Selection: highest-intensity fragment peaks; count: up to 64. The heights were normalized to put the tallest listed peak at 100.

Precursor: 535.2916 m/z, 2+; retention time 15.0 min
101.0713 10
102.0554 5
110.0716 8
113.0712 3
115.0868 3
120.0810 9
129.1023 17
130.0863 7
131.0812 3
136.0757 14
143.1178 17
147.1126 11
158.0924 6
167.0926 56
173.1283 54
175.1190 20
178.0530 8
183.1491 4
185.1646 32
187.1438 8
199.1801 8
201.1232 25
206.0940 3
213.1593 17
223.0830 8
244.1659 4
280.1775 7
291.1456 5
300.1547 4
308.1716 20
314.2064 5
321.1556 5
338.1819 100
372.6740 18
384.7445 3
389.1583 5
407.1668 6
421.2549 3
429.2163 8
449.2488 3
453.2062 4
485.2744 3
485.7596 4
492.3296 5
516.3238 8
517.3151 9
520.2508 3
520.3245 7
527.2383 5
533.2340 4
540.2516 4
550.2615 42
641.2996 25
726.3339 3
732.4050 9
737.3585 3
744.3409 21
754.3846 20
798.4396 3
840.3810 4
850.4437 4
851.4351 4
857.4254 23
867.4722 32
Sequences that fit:
  VIIH[Carbamidomethyl]PDYR | 90%
Modifications: carbamidomethylation on H4
Monoisotopic mass: 1068.5716 Da
Bond coverage: 7 of 7
Neutral mass: 1068.569 Da
Residues the ladder does not order: none
Annotated peaks: imm H = 110.0716 | imm Y = 136.0757 | y1-NH3 = 158.0924 | y1 = 175.1190 | a2 = 185.1646 | b2 = 213.1593 | internal IH[Carbamidomethyl]-CO = 280.1775 | internal IH[Carbamidomethyl] = 308.1716 | y2-NH3 = 321.1556 | y2 = 338.1819 | y5++ = 372.6740 | internal H[Carbamidomethyl]PD = 407.1668 | internal IIH[Carbamidomethyl] = 421.2549 | y6++ = 429.2163 | y3 = 453.2062 | y7++ = 485.7596 | a4 = 492.3296 | internal IH[Carbamidomethyl]PD = 520.2508 | b4 = 520.3245 | y4-NH3 = 533.2340 | y4 = 550.2615 | y5-H2O = 726.3339 | b6 = 732.4050 | y5 = 744.3409 | y6 = 857.4254

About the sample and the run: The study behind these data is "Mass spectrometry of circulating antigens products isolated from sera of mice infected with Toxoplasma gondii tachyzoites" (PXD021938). The sample: organism: Mus musculus infected with Toxoplasma gondii; material: serum; treatment: infection with T. gondii RH tachyzoites; time: 60 h post-infection; extract: immunoprecipitation with anti-ESA mouse serum, SDS-PAGE. The protease used was trypsin. Data were collected on Q Exactive HF.